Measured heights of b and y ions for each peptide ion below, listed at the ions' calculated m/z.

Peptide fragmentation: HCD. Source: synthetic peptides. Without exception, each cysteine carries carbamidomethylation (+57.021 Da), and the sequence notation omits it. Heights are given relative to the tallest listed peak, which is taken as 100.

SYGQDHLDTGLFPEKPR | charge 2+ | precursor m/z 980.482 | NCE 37
175.119=27 <y1>
251.103=24 <b2>
272.172=54 <y2>
308.124=5 <b3>
400.267=49 <y3>
436.183=3 <b4>
529.309=4 <y4>
626.362=100 <y5>
688.269=36 <b6>
705.380=18 <y12(2+)>
773.430=41 <y6>
801.353=15 <b7>
855.434=13 <y15(2+)>
886.515=11 <y7>
916.380=22 <b8>
943.536=49 <y8>
1017.427=5 <b9>
1044.584=96 <y9>
1074.449=9 <b10>
1159.611=95 <y10>
1187.533=12 <b11>
1272.695=62 <y11>
1334.601=4 <b12>
1409.754=23 <y12>
1524.781=12 <y13>

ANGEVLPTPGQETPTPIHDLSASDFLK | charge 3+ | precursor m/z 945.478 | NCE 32
147.113=25 <y1>
186.087=33 <b2>
243.109=35 <b3>
260.197=17 <y2>
372.151=40 <b4>
407.265=22 <y3>
471.220=24 <b5>
522.292=13 <y4>
566.785=9 <y10(2+)>
584.304=12 <b6>
609.324=14 <y5>
671.854=9 <y12(2+)>
680.361=14 <y6>
681.357=7 <b7>
767.393=23 <y7>
770.904=7 <y14(2+)>
782.404=5 <b8>
821.428=12 <y15(2+)>
880.477=22 <y8>
936.479=11 <b10>
978.489=9 <y18(2+)>
995.504=23 <y9>
1027.016=100 <y19(2+)>
1034.521=6 <b20(2+)>
1077.539=10 <y20(2+)>
1078.037=18 <b21(2+)>
1126.066=44 <y21(2+)>
1132.563=29 <y10>
1182.608=12 <y22(2+)>
1342.700=34 <y12>
1443.748=7 <y13>
1540.801=43 <y14>
1641.848=9 <y15>
1770.891=6 <y16>

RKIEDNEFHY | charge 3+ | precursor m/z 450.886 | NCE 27
182.081=77 <y1>
199.647=5 <b3(2+)>
264.169=17 <b4(2+)>
285.203=24 <b2>
319.140=94 <y2>
321.682=62 <b5(2+)>
378.704=16 <b6(2+)>
398.287=25 <b3>
443.225=75 <b7(2+)>
466.208=74 <y3>
516.759=72 <b8(2+)>
527.330=63 <b4>
585.289=100 <b9(2+)>
595.251=54 <y4>
642.357=42 <b5>
709.294=53 <y5>
756.400=12 <b6>
824.321=42 <y6>
885.442=47 <b7>
953.364=11 <y7>
1032.511=38 <b8>
1066.448=3 <y8>

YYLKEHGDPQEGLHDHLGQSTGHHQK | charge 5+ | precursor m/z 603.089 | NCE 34
138.082=3 <y3(3+)>
147.113=32 <y1>
275.171=30 <y2>
303.659=12 <y5(2+)>
327.134=88 <b2>
354.183=10 <y6(2+)>
397.699=21 <y7(2+)>
410.543=12 <y11(3+)>
412.230=73 <y3>
440.218=8 <b3>
490.239=21 <y9(2+)>
494.571=17 <y13(3+)>
503.735=70 <b8(2+)>
532.266=22 <y14(3+)>
546.781=30 <y10(2+)>
549.289=21 <y4>
551.273=30 <y15(3+)>
552.261=10 <b9(2+)>
594.287=34 <y16(3+)>
606.311=63 <y5>
615.310=35 <y11(2+)>
616.291=21 <b10(2+)>
640.627=12 <b16(3+)>
669.324=100 <y18(3+)>
672.824=41 <y12(2+)>
680.812=12 <b11(2+)>
697.329=25 <b18(3+)>
697.356=25 <b5>
707.358=33 <y6>
709.323=20 <b12(2+)>
740.015=8 <b19(3+)>
741.353=42 <y13(2+)>
772.360=23 <y21(3+)>
794.390=54 <y7>
815.374=11 <y22(3+)>
826.406=38 <y15(2+)>
834.394=16 <b14(2+)>
858.073=12 <y23(3+)>
890.927=29 <y16(2+)>
891.436=31 <b7>
979.470=47 <y9>
1003.483=11 <y18(2+)>
1006.463=36 <b8>
1092.554=14 <y10>

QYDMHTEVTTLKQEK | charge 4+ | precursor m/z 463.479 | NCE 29
147.113=46 <y1>
266.658=3 <y4(2+)>
276.155=4 <y2>
323.200=9 <y5(2+)>
373.724=6 <y6(2+)>
404.214=12 <y3>
424.248=19 <y7(2+)>
438.574=26 <y11(3+)>
473.782=13 <y8(2+)>
482.254=50 <y12(3+)>
520.596=100 <y13(3+)>
532.309=32 <y4>
538.303=26 <y9(2+)>
568.935=13 <b14(3+)>
574.950=18 <y14(3+)>
588.827=37 <y10(2+)>
657.357=23 <y11(2+)>
746.441=22 <y6>
780.390=5 <y13(2+)>
847.488=14 <y7>

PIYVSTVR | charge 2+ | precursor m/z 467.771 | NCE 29
175.119=4 <y1>
211.144=24 <b2>
274.187=1 <y2>
281.171=1 <y5(2+)>
374.207=7 <b3>
375.235=1 <y3>
462.267=14 <y4>
473.276=1 <b4>
560.308=1 <b5>
561.336=20 <y5>
724.399=100 <y6>
837.483=20 <y7>

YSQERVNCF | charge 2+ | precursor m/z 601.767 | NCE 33
166.086=20 <y1>
251.103=23 <b2>
326.117=42 <y2>
379.161=3 <b3>
439.212=4 <b7(2+)>
440.160=6 <y3>
508.204=2 <b4>
519.227=5 <b8(2+)>
664.305=33 <b5>
695.329=27 <y5>
763.373=16 <b6>
824.372=55 <y6>
877.416=62 <b7>
952.431=80 <y7>
1037.447=10 <b8>
1039.463=100 <y8>

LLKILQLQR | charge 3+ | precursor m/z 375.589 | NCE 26
175.119=20 <y1>
208.634=3 <y3(2+)>
227.175=13 <b2>
234.681=1 <b4(2+)>
272.664=1 <y4(2+)>
291.223=2 <b5(2+)>
303.178=39 <y2>
329.206=1 <y5(2+)>
355.270=24 <b3>
385.748=1 <y6(2+)>
416.262=89 <y3>
449.795=86 <y7(2+)>
468.354=22 <b4>
506.337=62 <y8(2+)>
544.320=50 <y4>
581.438=8 <b5>
657.404=85 <y5>
709.497=6 <b6>
770.488=100 <y6>
898.583=3 <y7>